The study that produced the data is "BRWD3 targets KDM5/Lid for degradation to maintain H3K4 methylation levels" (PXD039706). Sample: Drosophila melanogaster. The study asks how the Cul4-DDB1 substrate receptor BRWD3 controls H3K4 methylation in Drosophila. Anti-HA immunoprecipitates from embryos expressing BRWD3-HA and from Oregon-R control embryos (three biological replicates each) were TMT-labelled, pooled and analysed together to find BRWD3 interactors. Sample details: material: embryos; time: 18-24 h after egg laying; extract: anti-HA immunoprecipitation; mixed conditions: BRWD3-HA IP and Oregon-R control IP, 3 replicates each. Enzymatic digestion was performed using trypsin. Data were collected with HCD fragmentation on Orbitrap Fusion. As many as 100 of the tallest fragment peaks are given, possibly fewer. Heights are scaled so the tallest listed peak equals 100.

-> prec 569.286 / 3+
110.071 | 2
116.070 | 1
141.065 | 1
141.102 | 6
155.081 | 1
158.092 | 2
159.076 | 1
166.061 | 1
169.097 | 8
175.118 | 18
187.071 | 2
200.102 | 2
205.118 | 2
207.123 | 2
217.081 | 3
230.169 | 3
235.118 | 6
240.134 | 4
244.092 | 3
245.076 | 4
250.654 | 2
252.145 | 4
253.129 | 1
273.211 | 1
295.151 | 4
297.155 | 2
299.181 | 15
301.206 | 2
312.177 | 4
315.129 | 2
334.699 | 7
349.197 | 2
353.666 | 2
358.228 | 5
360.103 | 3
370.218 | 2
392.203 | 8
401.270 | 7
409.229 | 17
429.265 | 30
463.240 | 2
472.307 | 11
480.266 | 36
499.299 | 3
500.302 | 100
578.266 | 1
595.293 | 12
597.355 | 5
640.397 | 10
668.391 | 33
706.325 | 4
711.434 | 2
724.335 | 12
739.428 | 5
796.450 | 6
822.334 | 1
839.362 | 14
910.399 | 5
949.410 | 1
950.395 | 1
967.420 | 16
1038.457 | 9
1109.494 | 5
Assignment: (tmt)-AGAAPAAGADEDAPHR
ID confidence: very strong, 99%
Theoretical neutral mass: 1704.8383 Da; Matched intensity: 91%; Backbone bonds with an ion: 15 of 15; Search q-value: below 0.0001; Source protein: Tyrosine--tRNA ligase (TyrRS, Q9VV60); Location: 351-366; Species: Drosophila melanogaster; Neutral mass: 1704.836 Da; Order not shown by the fragments: none
Fragment assignments:
500.302	b4
480.266	y4
668.391	b6
429.265	b3
175.118	y1
409.229	y3
967.420	y9
839.362	y7
724.335	y6
595.293	y5
472.307	a4
640.397	a6
1038.457	y10
392.203	y3-17
169.097	internal AP
401.270	a3
141.102	internal AP-28
235.118	internal PH
796.450	b8
739.428	b7
597.355	b5
358.228	b2
910.399	y8
1109.494	y11
245.076	internal DE
295.151	y2-17
706.325	y6-18
240.134	internal AAP
312.177	y2
244.092	internal GAD
360.103	internal DED
217.081	internal DE-28
230.169	whole tag
205.118	y3^2+
110.071	imm H
187.071	internal AD
301.206	b1
207.123	internal PH-28
463.240	y4-17
315.129	internal AGAD
200.102	internal GAA
711.434	a7
158.092	y1-17
297.155	internal GAAP
353.666	y6-18^2+
822.334	y7-17
578.266	y5-17
159.076	internal AD-28
273.211	a1
949.410	y9-18
950.395	y9-17